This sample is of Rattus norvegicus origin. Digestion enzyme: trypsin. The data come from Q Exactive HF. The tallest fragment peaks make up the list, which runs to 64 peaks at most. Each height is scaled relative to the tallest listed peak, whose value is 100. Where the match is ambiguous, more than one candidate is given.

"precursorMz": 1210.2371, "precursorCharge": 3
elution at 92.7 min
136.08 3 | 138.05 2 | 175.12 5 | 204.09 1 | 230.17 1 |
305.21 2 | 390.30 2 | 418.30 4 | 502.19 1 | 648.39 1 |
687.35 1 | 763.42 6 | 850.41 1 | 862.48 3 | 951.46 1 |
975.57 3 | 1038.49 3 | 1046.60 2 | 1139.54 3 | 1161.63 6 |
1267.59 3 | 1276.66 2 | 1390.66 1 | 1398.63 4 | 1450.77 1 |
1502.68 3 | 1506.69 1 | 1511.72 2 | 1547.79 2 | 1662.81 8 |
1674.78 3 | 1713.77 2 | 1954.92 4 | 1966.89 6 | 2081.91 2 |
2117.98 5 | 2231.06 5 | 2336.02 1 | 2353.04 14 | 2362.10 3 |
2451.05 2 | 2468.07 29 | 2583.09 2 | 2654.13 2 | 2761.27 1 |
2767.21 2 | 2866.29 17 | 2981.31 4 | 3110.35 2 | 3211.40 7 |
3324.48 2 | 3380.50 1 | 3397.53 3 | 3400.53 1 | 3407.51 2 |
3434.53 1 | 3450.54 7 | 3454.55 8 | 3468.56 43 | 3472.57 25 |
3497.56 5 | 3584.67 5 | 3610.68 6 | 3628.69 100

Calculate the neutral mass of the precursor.
(m/z − 1.00728) × 3 = 3627.689 Da.

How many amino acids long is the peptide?
27 residues in total.

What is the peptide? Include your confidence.
[TMTpro]-LTEDVLADDRDDYEYLMQTSTYYYSVR (confidence 99%)

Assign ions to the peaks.
| m/z | ion |
|---|---|
| 175.12 | y1 |
| 687.35 | y5 |
| 850.41 | y6 |
| 951.46 | y7 |
| 1038.49 | y8 |
| 1139.54 | y9 |
| 1267.59 | y10 |
| 1398.63 | y11 |
| 1511.72 | y12 |
| 1674.78 | y13 |
| 1966.89 | y15 |
| 2081.91 | y16 |
| 2353.04 | y18 |
| 2468.07 | y19 |
| 2583.09 | y20 |
| 2654.13 | y21 |
| 2767.21 | y22 |
| 2866.29 | y23 |
| 2981.31 | y24 |
| 3110.35 | y25 |
| 3211.40 | y26 |
| 418.30 | b1 |
| 648.39 | b3 |
| 763.42 | b4 |
| 862.48 | b5 |
| 975.57 | b6 |
| 1046.60 | b7 |
| 1161.63 | b8 |
| 1276.66 | b9 |
| 1547.79 | b11 |
| 1662.81 | b12 |
| 1954.92 | b14 |
| 2117.98 | b15 |
| 2231.06 | b16 |
| 2362.10 | b17 |
| 2336.02 | y18-NH3 |
| 2451.05 | y19-NH3 |
| 2761.27 | b21-H2O |
| 390.30 | a1 |
| 3628.69 | p |
| 502.19 | int(DDRD) |
| 136.08 | immonium Y |
| 305.21 | tag ion |

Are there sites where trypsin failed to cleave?
n = 1; after R10.